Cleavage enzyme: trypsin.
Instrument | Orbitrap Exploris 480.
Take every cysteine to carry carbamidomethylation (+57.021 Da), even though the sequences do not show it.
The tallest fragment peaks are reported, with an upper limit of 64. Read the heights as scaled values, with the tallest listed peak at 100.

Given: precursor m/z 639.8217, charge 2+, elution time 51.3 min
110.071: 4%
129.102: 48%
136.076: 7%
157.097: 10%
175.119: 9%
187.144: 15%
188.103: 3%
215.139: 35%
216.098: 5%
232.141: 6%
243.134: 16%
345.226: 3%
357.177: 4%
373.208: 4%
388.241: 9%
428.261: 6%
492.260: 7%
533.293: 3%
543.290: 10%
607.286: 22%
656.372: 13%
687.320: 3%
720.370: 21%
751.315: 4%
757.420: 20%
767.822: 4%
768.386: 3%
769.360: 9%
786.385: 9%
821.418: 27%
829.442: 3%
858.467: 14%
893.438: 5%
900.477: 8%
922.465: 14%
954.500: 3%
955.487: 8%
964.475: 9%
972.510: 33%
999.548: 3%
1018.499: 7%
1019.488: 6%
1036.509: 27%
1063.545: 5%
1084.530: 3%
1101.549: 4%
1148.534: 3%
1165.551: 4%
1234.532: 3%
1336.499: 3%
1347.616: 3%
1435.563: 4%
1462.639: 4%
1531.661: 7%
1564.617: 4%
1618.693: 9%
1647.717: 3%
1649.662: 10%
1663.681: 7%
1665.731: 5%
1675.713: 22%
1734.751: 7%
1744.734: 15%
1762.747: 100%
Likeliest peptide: LENTTIDM[Oxidation]LGR
Confidence in the match: 99%
Alternative assignments: none found
Modifications: oxidation on M8
Mass error: +0.2 ppm
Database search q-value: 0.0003
Precursor neutral mass: 1277.629 Da
Interpreted peaks:
175.119 y1
232.141 y2
345.226 y3
492.260 y4
607.286 y5
720.370 y6
821.418 y7
922.465 y8
1036.509 y9
1165.551 y10
243.134 b2
357.177 b3
428.261 y4-CH4SO
543.290 y5-CH4SO
656.372 y6-CH4SO
757.420 y7-CH4SO
858.467 y8-CH4SO
972.510 y9-CH4SO
1018.499 y9-H2O
1019.488 y9-NH3
1101.549 y10-CH4SO
1148.534 y10-NH3
215.139 a2
Likely interfering peptide: TLVANM[Oxidation]VEGVTK (2+), giving y5 533.293, y8 893.438, y9 964.475, y10 1063.545